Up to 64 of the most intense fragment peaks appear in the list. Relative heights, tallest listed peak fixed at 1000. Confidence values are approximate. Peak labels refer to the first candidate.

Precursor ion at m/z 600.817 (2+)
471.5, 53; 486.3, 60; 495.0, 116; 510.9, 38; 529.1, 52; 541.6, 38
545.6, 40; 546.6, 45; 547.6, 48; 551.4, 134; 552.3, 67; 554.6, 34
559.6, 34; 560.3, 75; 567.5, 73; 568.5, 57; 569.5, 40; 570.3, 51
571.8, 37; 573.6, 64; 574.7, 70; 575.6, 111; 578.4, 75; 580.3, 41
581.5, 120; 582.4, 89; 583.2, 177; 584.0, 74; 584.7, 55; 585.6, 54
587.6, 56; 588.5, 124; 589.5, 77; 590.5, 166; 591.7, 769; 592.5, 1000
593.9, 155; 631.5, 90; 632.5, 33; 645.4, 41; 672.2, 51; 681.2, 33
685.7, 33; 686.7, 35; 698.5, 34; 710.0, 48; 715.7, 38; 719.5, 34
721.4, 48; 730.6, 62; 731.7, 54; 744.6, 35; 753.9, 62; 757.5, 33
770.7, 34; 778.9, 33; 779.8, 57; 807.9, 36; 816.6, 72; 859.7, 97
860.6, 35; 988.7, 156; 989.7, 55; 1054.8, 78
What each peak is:
471.5  b4
495.0  y8^2+
551.4  y9^2+
591.7  prec-18^2+
631.5  y5
632.5  y5 isotope
730.6  y6
859.7  y7
860.6  y7 isotope
988.7  y8
989.7  y8 isotope
1054.8  b9
Top hit: VLEEVAHFEK
Confidence: 99%
Mods: none; Theoretical neutral mass: 1199.6186 Da; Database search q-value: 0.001; Measured neutral mass: 1199.619 Da; Stretches of unproven order: A6-E9

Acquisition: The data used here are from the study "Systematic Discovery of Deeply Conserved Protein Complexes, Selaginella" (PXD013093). The sample material stems from Selaginella moellendorffii. Recorded for this sample: run type: fraction series; material: green tissue; extract: native protein extract, size exclusion chromatography; fraction: SEC fraction 12. Digest: trypsin. Run on Orbitrap Fusion Lumos. The fragment scans are low resolution (about ±0.5 m/z).